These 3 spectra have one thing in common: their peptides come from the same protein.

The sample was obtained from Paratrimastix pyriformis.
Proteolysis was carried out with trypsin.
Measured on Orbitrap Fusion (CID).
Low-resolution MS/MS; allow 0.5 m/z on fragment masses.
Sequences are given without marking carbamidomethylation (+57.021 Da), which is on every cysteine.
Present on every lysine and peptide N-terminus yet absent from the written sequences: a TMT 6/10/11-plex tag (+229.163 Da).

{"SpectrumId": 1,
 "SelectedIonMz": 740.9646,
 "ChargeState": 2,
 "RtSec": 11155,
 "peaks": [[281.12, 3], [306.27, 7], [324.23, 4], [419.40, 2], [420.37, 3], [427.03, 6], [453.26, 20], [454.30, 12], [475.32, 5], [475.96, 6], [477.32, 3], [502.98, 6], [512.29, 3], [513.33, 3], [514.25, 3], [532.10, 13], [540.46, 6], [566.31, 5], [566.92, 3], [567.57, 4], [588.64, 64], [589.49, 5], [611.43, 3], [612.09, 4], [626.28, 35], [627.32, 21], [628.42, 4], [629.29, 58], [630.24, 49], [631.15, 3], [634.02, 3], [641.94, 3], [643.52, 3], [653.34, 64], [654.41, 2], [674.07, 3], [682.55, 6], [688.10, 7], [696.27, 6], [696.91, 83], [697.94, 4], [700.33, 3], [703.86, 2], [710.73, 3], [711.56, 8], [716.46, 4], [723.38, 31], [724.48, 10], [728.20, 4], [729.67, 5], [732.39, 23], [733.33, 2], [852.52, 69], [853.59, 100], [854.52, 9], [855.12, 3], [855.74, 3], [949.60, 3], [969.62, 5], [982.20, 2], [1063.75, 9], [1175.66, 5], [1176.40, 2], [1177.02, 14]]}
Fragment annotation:
mz,ion
532.10,y5
629.29,y6 +P
626.28,b4
852.52,b6 +LL
949.60,b7 +P
1175.66,b9 +LI
514.25,y5-H2O
611.43,y6-H2O
711.56,a5
Putative peptide: SPVLLLPLIESA
Chance of being right: 0.99

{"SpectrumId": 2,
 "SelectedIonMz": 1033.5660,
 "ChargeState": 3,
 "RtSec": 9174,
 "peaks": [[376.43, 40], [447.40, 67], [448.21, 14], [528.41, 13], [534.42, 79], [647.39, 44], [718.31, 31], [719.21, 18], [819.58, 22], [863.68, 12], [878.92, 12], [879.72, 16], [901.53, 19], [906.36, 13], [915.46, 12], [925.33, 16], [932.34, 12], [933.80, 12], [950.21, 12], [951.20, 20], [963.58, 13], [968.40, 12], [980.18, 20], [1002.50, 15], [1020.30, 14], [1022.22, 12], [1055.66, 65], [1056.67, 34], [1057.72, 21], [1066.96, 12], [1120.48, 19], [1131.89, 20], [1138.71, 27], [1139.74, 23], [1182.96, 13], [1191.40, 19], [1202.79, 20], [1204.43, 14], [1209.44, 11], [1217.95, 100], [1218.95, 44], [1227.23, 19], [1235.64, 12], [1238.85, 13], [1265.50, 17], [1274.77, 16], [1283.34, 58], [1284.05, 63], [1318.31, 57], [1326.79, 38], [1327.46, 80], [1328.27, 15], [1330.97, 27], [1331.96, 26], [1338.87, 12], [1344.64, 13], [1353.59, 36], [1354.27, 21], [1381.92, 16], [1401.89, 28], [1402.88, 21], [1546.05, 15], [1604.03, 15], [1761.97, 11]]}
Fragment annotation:
mz,ion
376.43,y1 +K
447.40,y2 +A
534.42,y3 +S
647.39,y4 +L
819.58,y6 +TA
1138.71,y9 +TSM
1338.87,y11 +SL
1055.66,b8
528.41,b8(2+)
1202.79,b9 +F
1330.97,b10 +Q
1401.89,b11 +A
1546.05,b13 +GS
1191.40,b22(2+)
1283.34,b24(2+) +AL
1326.79,b25(2+) +S
1131.89,b21-H2O(2+)
1217.95,b23-H2O(2+)
1353.59,b26-H2O(2+)
448.21,y2 isotope
1056.67,b8 isotope
1139.74,y9 isotope
1331.96,b10 isotope
1402.88,b11 isotope
Putative peptide: GLLTNDLVFQAGSGGTSLTSMTALSAK
Chance of being right: 0.99

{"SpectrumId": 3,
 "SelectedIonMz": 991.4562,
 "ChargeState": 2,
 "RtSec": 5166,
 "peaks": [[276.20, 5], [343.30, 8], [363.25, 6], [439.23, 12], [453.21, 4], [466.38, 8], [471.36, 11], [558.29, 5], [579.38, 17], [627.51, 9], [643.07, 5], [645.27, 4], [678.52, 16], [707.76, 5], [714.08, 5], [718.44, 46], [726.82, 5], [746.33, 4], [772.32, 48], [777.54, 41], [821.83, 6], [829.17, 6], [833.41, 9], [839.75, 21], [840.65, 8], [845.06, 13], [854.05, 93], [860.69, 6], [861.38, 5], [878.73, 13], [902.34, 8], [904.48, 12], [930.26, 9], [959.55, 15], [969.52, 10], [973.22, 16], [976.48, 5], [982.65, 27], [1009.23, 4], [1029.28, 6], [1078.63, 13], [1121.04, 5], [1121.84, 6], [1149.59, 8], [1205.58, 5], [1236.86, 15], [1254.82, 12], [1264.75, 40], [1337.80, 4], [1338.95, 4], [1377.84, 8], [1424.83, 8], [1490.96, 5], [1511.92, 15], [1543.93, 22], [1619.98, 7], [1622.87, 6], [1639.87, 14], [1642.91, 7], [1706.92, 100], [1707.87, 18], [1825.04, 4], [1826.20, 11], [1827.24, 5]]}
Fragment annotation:
mz,ion
276.20,y2 +PC
439.23,y3 +Y
1205.58,y9
466.38,b2 +HV
579.38,b3 +I
678.52,b4 +V
777.54,b5 +V
878.73,b6 +T
1254.82,b9 +DNM[+15.9949]
1543.93,b11 +CE
772.32,b11(2+)
1706.92,b12 +Y
854.05,b12(2+)
860.69,b6-H2O
1236.86,b9-H2O
982.65,parent-H2O(2+)
1707.87,b12 isotope
Putative peptide: HVIVVTDNM[+15.9949]CEYPC
Chance of being right: 0.99

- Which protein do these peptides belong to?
  Citrate lyase alpha chain (PAPYR_9652, A0ABQ8U7X2).

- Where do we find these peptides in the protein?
  HVIVVTDNMCEYPC (221-234), GLLTNDLVFQAGSGGTSLTSMTALSAK (287-313), SPVLLLPLIESA (815-826).

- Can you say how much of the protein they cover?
  Sequence coverage: 53/1005 residues, 5%.